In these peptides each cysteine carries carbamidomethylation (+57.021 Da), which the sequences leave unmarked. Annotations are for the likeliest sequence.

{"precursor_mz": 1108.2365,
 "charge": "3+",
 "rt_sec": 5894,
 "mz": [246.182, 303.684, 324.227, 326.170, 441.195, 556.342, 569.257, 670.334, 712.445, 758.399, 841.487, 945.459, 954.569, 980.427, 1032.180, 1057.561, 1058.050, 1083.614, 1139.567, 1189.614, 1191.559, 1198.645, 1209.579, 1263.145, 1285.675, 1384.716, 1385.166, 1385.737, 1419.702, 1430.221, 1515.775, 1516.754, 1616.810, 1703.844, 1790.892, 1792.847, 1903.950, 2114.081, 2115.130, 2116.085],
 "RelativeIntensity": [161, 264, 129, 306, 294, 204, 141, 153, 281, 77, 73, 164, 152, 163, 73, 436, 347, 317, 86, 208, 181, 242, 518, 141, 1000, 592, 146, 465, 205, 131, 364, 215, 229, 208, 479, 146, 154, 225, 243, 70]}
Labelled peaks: 246.182: y2 +VK | 556.342: y5 +PNV | 712.445: y6 +R | 841.487: y7 +E | 954.569: y8 +L | 1083.614: y9 +E | 1198.645: y10 +D | 1285.675: y11 +S | 1384.716: y12 +V | 1515.775: y13 +M | 758.399: y13++ | 1616.810: y14 +T | 1703.844: y15 +S | 1790.892: y16 +S | 1903.950: y17 +L | 2114.081: y19 +PL | 1057.561: y19++ | 1189.614: y21++ +YT | 1263.145: y22++ +F | 670.334: b6 | 945.459: b8 +QF | 1209.579: b10 +YT | 1419.702: b12 +PL | 1191.559: b10-H2O | 324.227: int. PLL | 326.170: int. PEV | 441.195: int. PEVD | 569.257: int. PEVDQ
Candidates, best first: {"KTPEVDQFYTPLLSSTMVSDELERPNVVK": "near certain"}
Molecular formula: C147H236N36O49S | Precursor mass error: +2.2 ppm | Bond coverage: 18 of 28 | Observed mass: 3321.688 Da

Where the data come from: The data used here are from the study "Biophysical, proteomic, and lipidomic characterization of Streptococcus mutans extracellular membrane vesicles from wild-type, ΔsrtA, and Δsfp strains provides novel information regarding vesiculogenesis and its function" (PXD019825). The analysed material came from Streptococcus mutans serotype C. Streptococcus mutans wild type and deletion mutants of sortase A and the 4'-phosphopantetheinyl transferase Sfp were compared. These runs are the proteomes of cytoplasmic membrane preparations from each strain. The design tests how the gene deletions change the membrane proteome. Sample conditions: material: cytoplasmic membrane; medium: Terleckyj defined medium; genotype: wild type. Proteins were cut into peptides with trypsin. The data come from Q Exactive HF.